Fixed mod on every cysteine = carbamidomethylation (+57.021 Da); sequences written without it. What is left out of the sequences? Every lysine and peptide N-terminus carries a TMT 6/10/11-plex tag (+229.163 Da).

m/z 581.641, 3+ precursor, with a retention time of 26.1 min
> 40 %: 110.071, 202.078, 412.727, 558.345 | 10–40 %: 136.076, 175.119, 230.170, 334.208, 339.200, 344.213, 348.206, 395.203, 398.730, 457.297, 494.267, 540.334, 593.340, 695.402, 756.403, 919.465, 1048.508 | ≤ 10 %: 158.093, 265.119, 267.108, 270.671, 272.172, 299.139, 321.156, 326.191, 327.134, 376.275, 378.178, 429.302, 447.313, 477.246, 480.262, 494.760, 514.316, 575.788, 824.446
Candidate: NITHEYYVVGYR
Estimated confidence: very high
Other possibilities: -
Explained intensity: 79% | Order not shown by the fragments: G10-Y11
Annotated peaks: 110.07: imm H, 136.08: imm Y, 158.09: y1-NH3, 175.12: y1, 230.17: whole tag, 267.11: int(HE), 299.14: int(YY-CO), 321.16: y2-NH3, 327.13: int(YY), 339.20: b4-H2O++, 344.21: b1, 348.21: b4++, 378.18: y3-NH3, 395.20: y3, 412.73: b5++, 429.30: a2, 457.30: b2, 477.25: y4-NH3, 494.27: y4, 540.33: b3-H2O, 558.35: b3, 575.79: b7++, 593.34: y5, 695.40: b4, 756.40: y6, 824.45: b5, 919.47: y7, 1048.51: y8

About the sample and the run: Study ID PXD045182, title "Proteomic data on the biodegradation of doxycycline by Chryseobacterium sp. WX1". The material is from Chryseobacterium sp. P567. Protease for the digest: trypsin. Fragmentation by HCD; spectra measured on Orbitrap Exploris 480.